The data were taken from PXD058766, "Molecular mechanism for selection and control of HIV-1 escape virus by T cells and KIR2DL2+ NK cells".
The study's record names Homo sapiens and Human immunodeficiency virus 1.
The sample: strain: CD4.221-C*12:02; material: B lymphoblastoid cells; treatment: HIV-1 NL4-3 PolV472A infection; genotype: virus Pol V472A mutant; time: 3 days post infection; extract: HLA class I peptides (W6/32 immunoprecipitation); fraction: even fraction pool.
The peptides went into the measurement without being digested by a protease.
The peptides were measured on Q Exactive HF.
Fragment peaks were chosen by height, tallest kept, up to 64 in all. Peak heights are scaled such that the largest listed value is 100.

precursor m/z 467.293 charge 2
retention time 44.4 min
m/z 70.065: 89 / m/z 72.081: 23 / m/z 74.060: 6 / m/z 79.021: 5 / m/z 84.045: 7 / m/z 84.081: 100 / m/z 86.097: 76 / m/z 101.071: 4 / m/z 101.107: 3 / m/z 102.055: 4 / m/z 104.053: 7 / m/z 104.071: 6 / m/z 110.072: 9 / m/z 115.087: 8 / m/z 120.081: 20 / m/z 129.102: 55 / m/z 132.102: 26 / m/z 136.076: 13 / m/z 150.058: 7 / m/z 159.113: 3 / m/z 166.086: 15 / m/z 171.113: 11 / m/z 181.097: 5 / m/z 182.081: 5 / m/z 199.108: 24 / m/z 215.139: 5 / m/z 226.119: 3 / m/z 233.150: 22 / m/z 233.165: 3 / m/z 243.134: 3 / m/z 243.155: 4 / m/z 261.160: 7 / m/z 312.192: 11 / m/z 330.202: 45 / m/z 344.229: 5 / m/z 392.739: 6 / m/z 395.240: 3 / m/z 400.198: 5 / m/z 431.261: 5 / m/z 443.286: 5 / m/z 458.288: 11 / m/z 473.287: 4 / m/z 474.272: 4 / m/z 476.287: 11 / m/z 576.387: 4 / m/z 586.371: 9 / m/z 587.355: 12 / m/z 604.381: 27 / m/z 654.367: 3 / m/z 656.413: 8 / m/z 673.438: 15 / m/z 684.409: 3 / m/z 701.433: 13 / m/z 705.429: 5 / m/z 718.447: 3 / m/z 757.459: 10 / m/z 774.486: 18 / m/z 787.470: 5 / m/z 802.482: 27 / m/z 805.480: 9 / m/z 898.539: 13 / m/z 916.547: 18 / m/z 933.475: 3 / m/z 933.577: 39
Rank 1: KSKFLPTL, 0.99
PTMs: none
Explained intensity: 71%
Backbone bonds with an ion: 7 of 7
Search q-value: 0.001
Protein match: Neugrin (NGRN, Q9NPE2)
Position in protein: 123-130
Species: Homo sapiens
Order taken from the database: none
Annotation:
m/z 70.065: 89 "imm. P" / m/z 72.081: 23 "?" / m/z 74.060: 6 "imm. T" / m/z 79.021: 5 "?" / m/z 84.045: 7 "?" / m/z 84.081: 100 "imm. K-NH3" / m/z 86.097: 76 "imm. L/I" / m/z 101.071: 4 "?" / m/z 101.107: 3 "a1" / m/z 102.055: 4 "?" / m/z 104.053: 7 "?" / m/z 104.071: 6 "?" / m/z 110.072: 9 "?" / m/z 115.087: 8 "?" / m/z 120.081: 20 "imm. F" / m/z 129.102: 55 "?" / m/z 132.102: 26 "y1" / m/z 136.076: 13 "?" / m/z 150.058: 7 "?" / m/z 159.113: 3 "?" / m/z 166.086: 15 "?" / m/z 171.113: 11 "?" / m/z 181.097: 5 "?" / m/z 182.081: 5 "?" / m/z 199.108: 24 "b2-NH3" / m/z 215.139: 5 "y2-H2O" / m/z 226.119: 3 "?" / m/z 233.150: 22 "y2" / m/z 233.165: 3 "int. FL-CO" / m/z 243.134: 3 "?" / m/z 243.155: 4 "?" / m/z 261.160: 7 "int. FL" / m/z 312.192: 11 "y3-H2O" / m/z 330.202: 45 "y3" / m/z 344.229: 5 "b3" / m/z 392.739: 6 "b7-H2O++" / m/z 395.240: 3 "?" / m/z 400.198: 5 "?" / m/z 431.261: 5 "?" / m/z 443.286: 5 "y4" / m/z 458.288: 11 "parent-H2O++" / m/z 473.287: 4 "b4-H2O" / m/z 474.272: 4 "b4-NH3" / m/z 476.287: 11 "int. SKFL" / m/z 576.387: 4 "a5" / m/z 586.371: 9 "b5-H2O" / m/z 587.355: 12 "b5-NH3" / m/z 604.381: 27 "b5" / m/z 654.367: 3 "?" / m/z 656.413: 8 "?" / m/z 673.438: 15 "a6" / m/z 684.409: 3 "b6-NH3" / m/z 701.433: 13 "b6" / m/z 705.429: 5 "?" / m/z 718.447: 3 "y6" / m/z 757.459: 10 "?" / m/z 774.486: 18 "a7" / m/z 787.470: 5 "y7-H2O" / m/z 802.482: 27 "b7" / m/z 805.480: 9 "y7" / m/z 898.539: 13 "?" / m/z 916.547: 18 "?" / m/z 933.475: 3 "?" / m/z 933.577: 39 "parent"